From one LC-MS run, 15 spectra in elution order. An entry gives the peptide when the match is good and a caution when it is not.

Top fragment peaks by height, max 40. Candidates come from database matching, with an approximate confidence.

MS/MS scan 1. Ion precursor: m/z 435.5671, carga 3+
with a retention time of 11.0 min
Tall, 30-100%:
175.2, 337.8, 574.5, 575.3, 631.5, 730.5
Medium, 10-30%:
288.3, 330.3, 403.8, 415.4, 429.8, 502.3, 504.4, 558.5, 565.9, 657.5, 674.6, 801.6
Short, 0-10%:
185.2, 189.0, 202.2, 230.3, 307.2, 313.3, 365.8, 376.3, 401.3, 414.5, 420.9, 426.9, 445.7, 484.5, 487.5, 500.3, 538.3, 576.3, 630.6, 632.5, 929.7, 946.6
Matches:
1) [TMT6plex]-M[Oxidation]TETAQK[TMT6plex], carrying a sodium ion in place of a proton (+21.982 Da) at an undetermined site 90%
Peak assignments: 376.3 = y1 | 504.4 = y2 | 575.3 = y3 | 288.3 = y3^2 | 414.5 = y5^2 | 730.5 = b4 | 365.8 = b4^2 | 801.6 = b5 | 401.3 = b5^2 | 487.5 = y2-17 | 558.5 = y3-17 | 429.8 = parent-18^3 | 576.3 = y3 iso1

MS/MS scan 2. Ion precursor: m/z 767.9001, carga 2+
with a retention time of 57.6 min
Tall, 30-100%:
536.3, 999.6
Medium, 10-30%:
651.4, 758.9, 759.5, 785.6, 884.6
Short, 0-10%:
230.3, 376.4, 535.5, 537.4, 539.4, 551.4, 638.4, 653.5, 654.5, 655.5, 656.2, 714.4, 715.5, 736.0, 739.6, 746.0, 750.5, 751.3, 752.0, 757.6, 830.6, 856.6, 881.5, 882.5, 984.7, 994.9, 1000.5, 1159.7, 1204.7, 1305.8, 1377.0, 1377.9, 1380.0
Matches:
1) [TMT6plex]-TGYSFVN[Deamidated]C[Carbamidomethyl]K[TMT6plex] 99%
Modified residues: a TMT 6/10/11-plex tag on the N-terminus, deamidation on N7, carbamidomethylation on C8 and a TMT 6/10/11-plex tag on K9; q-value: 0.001
Peak assignments: 376.4 = y1 | 536.3 = y2 | 651.4 = y3 | 750.5 = y4 | 984.7 = y6 | 1204.7 = y8 | 551.4 = b3 | 638.4 = b4 | 785.6 = b5 | 884.6 = b6 | 999.6 = b7 | 1159.7 = b8 | 757.6 = a5 | 856.6 = a6 | 758.9 = parent-18^2 | 537.4 = y2 iso1 | 1000.5 = b7 iso1

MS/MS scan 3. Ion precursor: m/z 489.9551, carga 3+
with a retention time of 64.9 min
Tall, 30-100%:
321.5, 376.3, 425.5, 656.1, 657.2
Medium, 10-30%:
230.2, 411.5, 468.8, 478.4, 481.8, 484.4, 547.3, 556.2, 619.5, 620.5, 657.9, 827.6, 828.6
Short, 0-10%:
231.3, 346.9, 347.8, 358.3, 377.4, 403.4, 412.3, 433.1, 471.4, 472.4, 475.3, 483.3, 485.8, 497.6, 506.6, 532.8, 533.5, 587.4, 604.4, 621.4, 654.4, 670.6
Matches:
1) [TMT6plex]-QINLEGSVK[TMT6plex] with a sodium ion in place of a proton (+21.982 Da); the site is not settled 90%
Peak assignments: 376.3 = y1 | 475.3 = y2 | 619.5 = y4 | 556.2 = y8^2 | 358.3 = b1 | 471.4 = b2 | 425.5 = b5^2 | 497.6 = b7^2 | 484.4 = parent-18^3 | 377.4 = y1 iso1

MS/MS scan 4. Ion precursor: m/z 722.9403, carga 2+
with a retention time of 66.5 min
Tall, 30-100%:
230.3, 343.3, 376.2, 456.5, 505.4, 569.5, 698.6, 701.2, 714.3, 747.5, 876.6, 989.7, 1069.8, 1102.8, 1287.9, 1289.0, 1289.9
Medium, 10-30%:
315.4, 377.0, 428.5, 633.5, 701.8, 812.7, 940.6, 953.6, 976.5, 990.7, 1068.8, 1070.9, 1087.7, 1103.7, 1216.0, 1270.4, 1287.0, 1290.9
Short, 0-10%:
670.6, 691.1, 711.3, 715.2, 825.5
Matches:
1) [TMT6plex]-LIIENQEK[TMT6plex] 90%
Modified residues: a TMT 6/10/11-plex tag on the N-terminus and a TMT 6/10/11-plex tag on K8
Peak assignments: 376.2 = y1 | 505.4 = y2 | 633.5 = y3 | 747.5 = y4 | 876.6 = y5 | 989.7 = y6 | 1102.8 = y7 | 343.3 = b1 | 456.5 = b2 | 569.5 = b3 | 698.6 = b4 | 812.7 = b5 | 940.6 = b6 | 1069.8 = b7 | 315.4 = a1 | 428.5 = a2 | 670.6 = a4 | 714.3 = parent-18^2 | 990.7 = y6 iso1 | 1070.9 = b7 iso1 | 1103.7 = y7 iso1

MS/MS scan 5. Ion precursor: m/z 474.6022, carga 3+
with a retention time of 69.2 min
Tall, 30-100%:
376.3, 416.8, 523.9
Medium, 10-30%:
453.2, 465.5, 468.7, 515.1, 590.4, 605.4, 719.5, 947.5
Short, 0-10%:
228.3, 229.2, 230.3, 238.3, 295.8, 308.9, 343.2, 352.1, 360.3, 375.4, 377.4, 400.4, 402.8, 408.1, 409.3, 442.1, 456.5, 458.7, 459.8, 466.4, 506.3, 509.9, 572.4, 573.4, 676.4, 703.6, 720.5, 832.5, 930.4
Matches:
1) DRFSVNLDVK[TMT6plex] 99%
Modified residues: a TMT 6/10/11-plex tag on K10; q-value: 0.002
Peak assignments: 376.3 = y1 | 238.3 = y2^2 | 590.4 = y3 | 295.8 = y3^2 | 703.6 = y4 | 409.3 = y5^2 | 506.3 = b4 | 605.4 = b5 | 719.5 = b6 | 360.3 = b6^2 | 832.5 = b7 | 416.8 = b7^2 | 947.5 = b8 | 523.9 = b9^2 | 572.4 = y3-18 | 408.1 = b7-18^2 | 465.5 = b8-18^2 | 515.1 = b9-18^2 | 468.7 = parent-18^3 | 377.4 = y1 iso1 | 720.5 = b6 iso1

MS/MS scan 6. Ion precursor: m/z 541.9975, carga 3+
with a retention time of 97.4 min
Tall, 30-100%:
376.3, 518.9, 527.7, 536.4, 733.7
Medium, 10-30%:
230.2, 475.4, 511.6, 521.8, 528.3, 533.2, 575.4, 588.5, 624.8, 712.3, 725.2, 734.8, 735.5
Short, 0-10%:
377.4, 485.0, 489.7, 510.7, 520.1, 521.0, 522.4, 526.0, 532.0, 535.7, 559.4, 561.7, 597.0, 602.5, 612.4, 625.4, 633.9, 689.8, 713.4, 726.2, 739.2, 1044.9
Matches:
1) [TMT6plex]-ISRLDAELVK[TMT6plex] + a sodium ion in place of a proton (+21.982 Da) (site open) 90%
Peak assignments: 376.3 = y1 | 475.4 = y2 | 588.5 = y3 | 518.9 = b7^2 | 575.4 = b8^2 | 624.8 = b9^2 | 536.4 = parent-18^3 | 377.4 = y1 iso1

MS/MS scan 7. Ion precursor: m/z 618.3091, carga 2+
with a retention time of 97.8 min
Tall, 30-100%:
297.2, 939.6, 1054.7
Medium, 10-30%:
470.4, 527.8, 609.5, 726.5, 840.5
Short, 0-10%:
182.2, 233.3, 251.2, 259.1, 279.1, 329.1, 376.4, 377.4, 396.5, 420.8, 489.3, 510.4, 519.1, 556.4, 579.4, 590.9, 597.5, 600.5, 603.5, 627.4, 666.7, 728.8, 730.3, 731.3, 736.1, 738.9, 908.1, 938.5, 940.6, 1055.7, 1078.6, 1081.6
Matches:
1) [TMT6plex]-FYSVNVDY 99%
Modified residues: a TMT 6/10/11-plex tag on the N-terminus; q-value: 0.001
Peak assignments: 182.2 = y1 | 297.2 = y2 | 510.4 = y4 | 627.4 = b3 | 726.5 = b4 | 840.5 = b5 | 939.6 = b6 | 1054.7 = b7 | 940.6 = b6 iso1 | 1055.7 = b7 iso1

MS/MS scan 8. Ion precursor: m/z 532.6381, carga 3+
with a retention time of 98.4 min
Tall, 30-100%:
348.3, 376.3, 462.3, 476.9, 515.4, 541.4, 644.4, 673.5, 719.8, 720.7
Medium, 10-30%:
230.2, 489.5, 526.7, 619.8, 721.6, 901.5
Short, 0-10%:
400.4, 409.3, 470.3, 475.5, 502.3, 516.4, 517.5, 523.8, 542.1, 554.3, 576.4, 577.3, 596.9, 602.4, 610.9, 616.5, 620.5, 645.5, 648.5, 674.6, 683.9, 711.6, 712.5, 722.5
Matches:
1) [TMT6plex]-AVDEAADALLK[TMT6plex] with a sodium ion in place of a proton (+21.982 Da); the site is not settled 90%
Peak assignments: 376.3 = y1 | 489.5 = y2 | 673.5 = y4 | 476.9 = y7^2 | 541.4 = y8^2 | 648.5 = y10^2 | 400.4 = b2 | 515.4 = b3 | 644.4 = b4 | 462.3 = b7^2 | 554.3 = b9^2 | 610.9 = b10^2 | 526.7 = parent-18^3 | 516.4 = b3 iso1 | 645.5 = b4 iso1 | 674.6 = y4 iso1

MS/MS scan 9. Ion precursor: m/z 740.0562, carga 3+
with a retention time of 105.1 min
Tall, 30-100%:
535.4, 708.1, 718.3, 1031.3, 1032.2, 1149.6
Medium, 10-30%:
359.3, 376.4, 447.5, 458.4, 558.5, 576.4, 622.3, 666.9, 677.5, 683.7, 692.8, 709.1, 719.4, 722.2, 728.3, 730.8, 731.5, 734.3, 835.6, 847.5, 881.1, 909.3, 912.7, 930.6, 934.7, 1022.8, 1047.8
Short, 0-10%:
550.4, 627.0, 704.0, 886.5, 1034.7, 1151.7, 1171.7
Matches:
1) [TMT6plex]-EVFTEQADLSGITEAK[TMT6plex], carrying a sodium ion in place of a proton (+21.982 Da) at an undetermined site 90%
Peak assignments: 376.4 = y1 | 447.5 = y2 | 576.4 = y3 | 677.5 = y4 | 847.5 = y6 | 934.7 = y7 | 1047.8 = y8 | 692.8 = y11^2 | 881.1 = y14^2 | 930.6 = y15^2 | 359.3 = b1 | 458.4 = b2 | 835.6 = b5 | 1034.7 = b7 | 1171.7 = b8 | 886.5 = b14^2 | 734.3 = parent-18^3

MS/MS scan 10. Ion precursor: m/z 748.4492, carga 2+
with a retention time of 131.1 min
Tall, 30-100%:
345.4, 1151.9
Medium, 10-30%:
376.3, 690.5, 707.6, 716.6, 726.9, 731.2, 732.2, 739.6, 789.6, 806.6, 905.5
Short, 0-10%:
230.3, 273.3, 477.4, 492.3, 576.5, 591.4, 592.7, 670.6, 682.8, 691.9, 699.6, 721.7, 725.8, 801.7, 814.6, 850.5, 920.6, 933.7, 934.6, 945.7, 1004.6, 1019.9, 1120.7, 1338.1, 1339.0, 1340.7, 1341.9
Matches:
1) [TMT6plex]-N[Deamidated]FVVVMVTK[TMT6plex] 99%
Modified residues: a TMT 6/10/11-plex tag on the N-terminus, deamidation on N1 and a TMT 6/10/11-plex tag on K9; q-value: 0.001
Peak assignments: 376.3 = y1 | 477.4 = y2 | 576.5 = y3 | 707.6 = y4 | 806.6 = y5 | 905.5 = y6 | 1004.6 = y7 | 1151.9 = y8 | 345.4 = b1 | 492.3 = b2 | 591.4 = b3 | 690.5 = b4 | 920.6 = b6 | 1019.9 = b7 | 1120.7 = b8 | 789.6 = b5 or y5-17 | 739.6 = parent-18^2

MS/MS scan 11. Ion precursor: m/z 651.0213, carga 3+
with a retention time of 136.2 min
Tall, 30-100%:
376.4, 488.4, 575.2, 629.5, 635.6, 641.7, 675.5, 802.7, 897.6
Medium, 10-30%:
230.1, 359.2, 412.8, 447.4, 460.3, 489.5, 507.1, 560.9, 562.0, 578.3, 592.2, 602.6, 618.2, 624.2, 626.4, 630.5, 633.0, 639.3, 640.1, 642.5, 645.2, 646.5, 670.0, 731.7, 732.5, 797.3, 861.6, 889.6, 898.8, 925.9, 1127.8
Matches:
1) [TMT6plex]-EEWPALGDAEILK[TMT6plex], carrying a sodium ion in place of a proton (+21.982 Da) at an undetermined site 90%
Peak assignments: 376.4 = y1 | 489.5 = y2 | 602.6 = y3 | 731.7 = y4 | 802.7 = y5 | 639.3 = y10^2 | 797.3 = y12^2 | 359.2 = b1 | 488.4 = b2 | 507.1 = b7^2 | 575.2 = b8^2 | 675.5 = b10^2 | 460.3 = a2 | 646.5 = a3 | 645.2 = parent-18^3

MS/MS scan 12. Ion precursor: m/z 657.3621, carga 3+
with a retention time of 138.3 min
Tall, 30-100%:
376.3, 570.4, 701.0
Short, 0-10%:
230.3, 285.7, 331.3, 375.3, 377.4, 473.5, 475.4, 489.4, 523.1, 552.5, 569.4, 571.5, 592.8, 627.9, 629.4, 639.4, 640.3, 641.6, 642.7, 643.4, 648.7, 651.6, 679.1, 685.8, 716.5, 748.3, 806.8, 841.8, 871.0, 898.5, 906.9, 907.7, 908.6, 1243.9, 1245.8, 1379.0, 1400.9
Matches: unassigned

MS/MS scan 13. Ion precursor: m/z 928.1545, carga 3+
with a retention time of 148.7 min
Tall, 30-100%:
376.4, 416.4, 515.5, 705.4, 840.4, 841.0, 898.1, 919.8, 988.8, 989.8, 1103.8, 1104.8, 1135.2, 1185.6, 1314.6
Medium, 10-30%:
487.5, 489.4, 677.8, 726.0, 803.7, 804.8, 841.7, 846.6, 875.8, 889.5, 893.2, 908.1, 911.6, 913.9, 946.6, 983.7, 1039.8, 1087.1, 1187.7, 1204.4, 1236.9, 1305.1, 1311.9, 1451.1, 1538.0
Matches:
1) [TMT6plex]-GEVPC[Carbamidomethyl]TVTTASPLDDAVLSELK[TMT6plex] with a sodium ion in place of a proton (+21.982 Da) (unlocalised) 90%
Peak assignments: 376.4 = y1 | 489.4 = y2 | 705.4 = y4 | 988.8 = y7 | 1103.8 = y8 | 677.8 = y10^2 | 1451.1 = y11 | 726.0 = y11^2 | 1538.0 = y12 | 416.4 = b2 | 515.5 = b3 | 840.4 = b14^2 | 898.1 = b15^2 | 1039.8 = b18^2 | 1204.4 = b21^2 | 846.6 = y14-18^2 | 946.6 = y16-18^2 | 487.5 = a3 | 989.8 = y7 iso1

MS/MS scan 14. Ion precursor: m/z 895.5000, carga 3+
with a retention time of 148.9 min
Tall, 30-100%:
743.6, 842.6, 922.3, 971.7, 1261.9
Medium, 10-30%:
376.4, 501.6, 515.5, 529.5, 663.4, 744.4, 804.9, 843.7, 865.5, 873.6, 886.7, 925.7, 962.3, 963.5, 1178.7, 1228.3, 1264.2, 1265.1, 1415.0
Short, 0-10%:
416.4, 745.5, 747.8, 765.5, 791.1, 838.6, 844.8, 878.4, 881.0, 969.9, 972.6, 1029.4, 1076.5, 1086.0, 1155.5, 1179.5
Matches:
1) [TMT6plex]-VSVLDVPGPPGPIEISNVSAEK[TMT6plex] with a sodium ion in place of a proton (+21.982 Da); the site is not settled 90%
Peak assignments: 376.4 = y1 | 663.4 = y4 | 747.8 = y12^2 | 873.6 = y15^2 | 922.3 = y16^2 | 971.7 = y17^2 | 1029.4 = y18^2 | 1086.0 = y19^2 | 1178.7 = y21^2 | 416.4 = b2 | 515.5 = b3 | 743.6 = b5 | 842.6 = b6 | 804.9 = b14^2 | 962.3 = b17^2 | 1155.5 = b21^2 | 744.4 = b5 iso1 | 843.7 = b6 iso1

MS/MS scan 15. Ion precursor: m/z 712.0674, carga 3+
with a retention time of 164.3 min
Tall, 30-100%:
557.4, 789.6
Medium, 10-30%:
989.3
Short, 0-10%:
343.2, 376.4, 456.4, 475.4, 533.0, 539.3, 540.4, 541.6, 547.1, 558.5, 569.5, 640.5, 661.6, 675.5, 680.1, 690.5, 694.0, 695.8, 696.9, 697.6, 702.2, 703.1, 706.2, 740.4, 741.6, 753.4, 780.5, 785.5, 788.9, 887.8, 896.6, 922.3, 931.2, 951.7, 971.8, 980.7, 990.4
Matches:
1) [TMT6plex]-LLLATISEQELDPVSVR, carrying a sodium ion in place of a proton (+21.982 Da) at an undetermined site 90%
Peak assignments: 557.4 = y5 | 785.5 = y7 | 533.0 = y9^2 | 697.6 = y12^2 | 896.6 = y16^2 | 456.4 = b2 | 569.5 = b3 | 640.5 = b4 | 675.5 = b10^2 | 789.6 = b12^2 | 931.2 = b15^2 | 980.7 = b16^2 | 780.5 = b12-18^2 | 541.6 = a3 | 558.5 = y5 iso1

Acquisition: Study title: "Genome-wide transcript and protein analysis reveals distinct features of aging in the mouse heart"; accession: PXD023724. The origin of the sample is Mus musculus. Cross-sectional aging study of hearts from genetically diverse Diversity Outbred mice at 6, 12 and 18 months of age, combining transcriptome and TMT proteome data to find age-related changes and genetic loci modulating them. Ten mice of mixed age and sex were labelled per TMT 10-plex batch, and each batch was fractionated. The sample: strain: Diversity Outbred; material: heart; mixed in run: 10 mice of ages 6, 12 and 18 months, both sexes. Digestion was done with trypsin. The mass spectrometer used was Orbitrap Fusion, with CID as the fragmentation method. Fragments were measured at unit resolution, so match them within 0.5 m/z.